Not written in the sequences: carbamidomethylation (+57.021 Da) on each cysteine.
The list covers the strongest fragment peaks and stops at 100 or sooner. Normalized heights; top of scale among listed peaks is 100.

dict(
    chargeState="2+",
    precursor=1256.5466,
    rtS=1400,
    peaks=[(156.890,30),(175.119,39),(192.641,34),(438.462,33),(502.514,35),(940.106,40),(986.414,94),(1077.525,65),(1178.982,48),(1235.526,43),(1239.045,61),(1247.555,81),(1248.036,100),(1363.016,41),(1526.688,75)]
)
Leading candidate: ADAGEDRVGDGPQQEPGEDEERR
Chance of being right: 0.60
Lower-ranked matches: another sequence or form, probability 0.40
Observed mass: 2511.079 Da
Fragment assignments: y1 175.119; b10 986.414; prec-H2O++ 1247.555; prec-NH3++ 1248.036; y13 1526.688

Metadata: Taxon: Homo sapiens. Sample details: material: retinal pigment epithelium, organelle-enriched fraction; clinical group: early AMD (Minnesota Grading System stage 2). Protease for the digest: trypsin. The peptides were measured on Orbitrap Fusion Lumos.